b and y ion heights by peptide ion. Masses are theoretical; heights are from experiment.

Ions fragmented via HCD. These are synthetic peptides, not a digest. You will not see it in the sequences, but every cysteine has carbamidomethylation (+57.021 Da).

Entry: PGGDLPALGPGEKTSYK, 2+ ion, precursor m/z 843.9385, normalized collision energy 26
picco 212.10: 3 b3
picco 327.13: 47 b4
picco 397.21: 5 y3
picco 440.21: 60 b5
picco 608.30: 15 b7
picco 624.34: 11 y12++
picco 626.35: 3 y5
picco 680.88: 25 y13++
picco 721.39: 32 b8
picco 766.90: 9 y15++
picco 770.89: 4 b16++
picco 778.41: 10 b9
picco 795.41: 9 y16++
picco 909.47: 20 y8
picco 966.49: 51 y9
picco 1079.57: 14 y10
picco 1150.61: 9 y11
picco 1247.66: 100 y12
picco 1360.75: 13 y13

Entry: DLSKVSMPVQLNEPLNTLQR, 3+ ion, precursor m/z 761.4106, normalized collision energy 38
picco 175.12: 23 y1
picco 229.12: 11 b2
picco 303.18: 8 y2
picco 316.15: 4 b3
picco 416.26: 8 y3
picco 421.25: 5 y7++
picco 429.72: 3 b8++
picco 444.25: 2 b4
picco 517.31: 12 y4
picco 543.31: 9 b5
picco 630.35: 10 b6
picco 631.35: 22 y5
picco 744.44: 13 y6
picco 761.39: 40 b7
picco 841.49: 100 y7
picco 858.44: 1 b8
picco 957.51: 8 b9
picco 970.53: 14 y8
picco 1084.57: 29 y9
picco 1085.57: 18 b10
picco 1197.66: 14 y10
picco 1198.65: 9 b11
picco 1325.72: 2 y11

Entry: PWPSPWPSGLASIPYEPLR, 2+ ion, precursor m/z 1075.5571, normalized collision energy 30
picco 175.12: 20 y1
picco 284.14: 77 b2
picco 381.19: 6 b3
picco 385.26: 10 y3
picco 468.22: 20 b4
picco 700.38: 8 y13++
picco 751.36: 5 b6
picco 774.41: 50 y6
picco 793.42: 6 y14++
picco 841.95: 29 y15++
picco 933.99: 59 y17++
picco 974.53: 7 y8
picco 1027.03: 19 y18++
picco 1045.57: 16 y9
picco 1399.76: 100 y13
picco 1682.89: 26 y15
picco 1866.97: 8 y17

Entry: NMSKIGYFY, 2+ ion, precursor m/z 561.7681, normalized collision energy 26
picco 182.08: 72 y1
picco 246.09: 23 b2
picco 329.15: 29 y2
picco 333.12: 2 b3
picco 461.22: 3 b4
picco 504.75: 3 y8++
picco 574.30: 3 b5
picco 631.32: 4 b6
picco 662.32: 7 y5
picco 790.41: 14 y6
picco 794.39: 18 b7
picco 877.45: 100 y7
picco 941.45: 21 b8
picco 1008.49: 8 y8

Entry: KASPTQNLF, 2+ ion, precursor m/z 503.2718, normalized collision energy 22
picco 166.09: 88 y1
picco 200.14: 12 b2
picco 279.17: 13 y2
picco 287.17: 27 b3
picco 364.19: 56 b7++
picco 393.21: 3 y3
picco 420.73: 52 b8++
picco 485.27: 10 b5
picco 521.27: 2 y4
picco 613.33: 26 b6
picco 719.37: 19 y6
picco 727.37: 100 b7
picco 806.40: 4 y7
picco 840.46: 100 b8

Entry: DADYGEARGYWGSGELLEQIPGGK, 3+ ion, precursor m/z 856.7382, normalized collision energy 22
picco 147.11: 2 y1
picco 187.07: 7 b2
picco 204.13: 2 y2
picco 261.16: 5 y3
picco 302.10: 16 b3
picco 358.21: 100 y4
picco 421.24: 3 y8++
picco 465.16: 5 b4
picco 471.29: 13 y5
picco 477.78: 4 y9++
picco 522.18: 2 b5
picco 542.31: 1 y10++
picco 599.35: 12 y6
picco 614.33: 1 y12++
picco 651.23: 3 b6
picco 671.28: 4 b12++
picco 714.79: 5 b13++
picco 728.39: 33 y7
picco 735.88: 5 y14++
picco 743.31: 4 b14++
picco 807.83: 25 b15++
picco 841.48: 28 y8
picco 864.37: 20 b16++
picco 878.36: 4 b8
picco 920.91: 13 b17++
picco 923.98: 1 y17++
picco 935.39: 2 b9
picco 954.56: 12 y9
picco 959.49: 3 y18++
picco 985.43: 8 b18++
picco 1024.02: 2 y19++
picco 1049.46: 11 b19++
picco 1052.53: 17 y20++
picco 1083.60: 2 y10
picco 1098.45: 11 b10
picco 1106.00: 16 b20++
picco 1134.06: 6 y21++
picco 1140.63: 5 y11
picco 1191.57: 5 y22++
picco 1227.66: 3 y12
picco 1341.55: 4 b12
picco 1428.58: 3 b13
picco 1485.60: 1 b14
picco 1614.65: 4 b15
picco 1727.73: 1 b16

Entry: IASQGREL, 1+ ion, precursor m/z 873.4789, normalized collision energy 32
picco 185.13: 10 b2
picco 272.16: 3 b3
picco 400.22: 9 b4
picco 417.25: 4 y3
picco 457.24: 5 b5
picco 474.27: 8 y4
picco 602.33: 3 y5
picco 613.34: 23 b6
picco 689.36: 5 y6
picco 742.38: 14 b7
picco 760.39: 100 y7

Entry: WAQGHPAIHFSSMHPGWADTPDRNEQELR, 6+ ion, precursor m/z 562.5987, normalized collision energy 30
picco 175.12: 11 y1
picco 209.13: 1 y3++
picco 258.12: 6 b2
picco 288.20: 26 y2
picco 290.63: 2 b5++
picco 386.20: 16 y9+++
picco 417.25: 5 y3
picco 419.88: 2 y10+++
picco 472.75: 15 y7++
picco 499.75: 6 b9++
picco 530.26: 10 y8++
picco 543.93: 3 y13+++
picco 573.29: 2 b10++
picco 578.79: 75 y9++
picco 581.27: 5 b16+++
picco 595.28: 100 y15+++
picco 616.80: 3 b11++
picco 629.31: 57 y10++
picco 643.30: 16 b17+++
picco 660.32: 7 b12++
picco 677.32: 4 b6
picco 686.83: 30 y11++
picco 713.66: 5 y18+++
picco 722.34: 35 y12++
picco 725.84: 4 b13++
picco 742.67: 14 y19+++
picco 788.39: 7 y6
picco 791.69: 14 y20+++
picco 815.38: 28 y13++
picco 843.90: 25 y14++
picco 861.44: 4 b8
picco 892.42: 25 y15++
picco 931.11: 8 y24+++

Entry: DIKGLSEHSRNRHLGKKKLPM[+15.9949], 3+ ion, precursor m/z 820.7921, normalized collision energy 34
picco 166.05: 11 y1
picco 263.11: 100 y2
picco 376.19: 6 y3
picco 414.23: 2 b4
picco 527.32: 2 b5
picco 697.37: 5 b12++
picco 859.49: 3 y14++
picco 979.05: 12 b17++
picco 1043.09: 28 b18++
picco 1052.58: 8 y18++
picco 1067.64: 3 y9
picco 1099.64: 75 b19++
picco 1116.63: 5 y19++

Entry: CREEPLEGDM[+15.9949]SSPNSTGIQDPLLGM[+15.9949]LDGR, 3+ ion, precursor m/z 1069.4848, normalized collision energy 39
picco 175.12: 21 y1
picco 232.14: 100 y2
picco 317.14: 10 b2
picco 336.64: 4 b5++
picco 347.17: 9 y3
picco 393.18: 4 b6++
picco 446.18: 11 b3
picco 460.25: 12 y4
picco 494.27: 4 y9++
picco 543.73: 6 b9++
picco 575.22: 52 b4
picco 607.29: 6 y5
picco 664.31: 25 y6
picco 672.28: 6 b5
picco 777.39: 14 y7
picco 785.36: 30 b6
picco 914.40: 36 b7
picco 971.43: 8 b8
picco 987.53: 37 y9
picco 1086.45: 41 b9
picco 1102.56: 9 y10
picco 1230.61: 5 y11
picco 1400.72: 6 y13
picco 1407.55: 7 b12